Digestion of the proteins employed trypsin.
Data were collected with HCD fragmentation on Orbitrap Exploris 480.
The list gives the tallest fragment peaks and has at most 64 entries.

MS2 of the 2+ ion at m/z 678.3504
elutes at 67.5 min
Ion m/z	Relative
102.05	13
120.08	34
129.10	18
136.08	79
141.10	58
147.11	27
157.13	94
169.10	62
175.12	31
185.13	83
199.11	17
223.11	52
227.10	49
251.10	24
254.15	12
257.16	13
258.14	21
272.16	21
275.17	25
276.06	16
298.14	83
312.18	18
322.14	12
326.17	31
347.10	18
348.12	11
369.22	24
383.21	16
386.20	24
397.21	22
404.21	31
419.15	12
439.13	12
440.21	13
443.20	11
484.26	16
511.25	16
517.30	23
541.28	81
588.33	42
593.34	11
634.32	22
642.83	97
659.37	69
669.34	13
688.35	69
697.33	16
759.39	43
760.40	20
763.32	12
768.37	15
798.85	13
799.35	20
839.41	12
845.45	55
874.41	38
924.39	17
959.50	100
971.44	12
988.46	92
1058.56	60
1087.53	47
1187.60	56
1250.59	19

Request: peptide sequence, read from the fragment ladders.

Charge 2+ and m/z 678.3504 put the neutral mass of the precursor at 1354.686 Da.

y series, C-terminal residue first, counted from water plus a proton (19.018):
y1 147.11: +128.09 = K
y2 275.17: +128.06 = Q
y3 404.21: +129.04 = E
y4 517.30: +113.09 = L/I
y5 588.33: +71.03 = A
y6 659.37: +71.04 = A
y7 845.45: +186.08 = W
y8 959.50: +114.05 = N
y9 1058.56: +99.06 = V
y10 1187.60: +129.04 = E
Last y -> MH+ (whole peptide): 168.09 = perhaps A + P (order unknown)

b ladder (N-terminus first), start = proton (1.007):
b2 169.10: +168.09 = perhaps A + P (order unknown)
b3 298.14: +129.04 = E
b4 397.21: +99.07 = V
b5 511.25: +114.04 = N
b6 697.33: +186.08 = W
b7 768.37: +71.04 = A
b8 839.41: +71.04 = A

These steps get as far as {168.09}EVNWAALEQK, leaving the gaps open. L is written for L/I.

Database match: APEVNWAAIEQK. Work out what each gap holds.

168.09 Da is AP, whose residues add up to 168.090.
The whole peptide comes to 1354.688 Da, against 1354.686 measured.

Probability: 99%
Fragment ions: 147.11 [y1], 275.17 [y2], 404.21 [y3], 517.30 [y4], 588.33 [y5], 659.37 [y6], 845.45 [y7], 959.50 [y8], 1058.56 [y9], 1187.60 [y10], 642.83 [y11++], 169.10 [b2], 298.14 [b3], 397.21 [b4], 511.25 [b5], 697.33 [b6], 768.37 [b7], 839.41 [b8], 129.10 [y1-H2O], 257.16 [y2-H2O], 258.14 [y2-NH3], 386.20 [y3-H2O], 634.32 [y11-NH3++], 141.10 [a2], 669.34 [precursor-H2O++], 199.11 [PE-CO internal], 227.10 [PE internal], 326.17 [PEV internal], 440.21 [PEVN internal], 443.20 [NWAA internal], 102.05 [imm E]
Further peaks fit a co-eluting peptide: LASYADC[+57.0215]YVNDAFGTAHR, charge 3, m/z 677.64; its peaks: 175.12 [y1], 185.13 [b2], 272.16 [b3], 312.18 [y2], 383.21 [y3], 484.26 [y4], 541.28 [y5], 688.35 [y6], 759.39 [y7], 874.41 [y8], 988.46 [y9], 1087.53 [y10], 1250.59 [y11]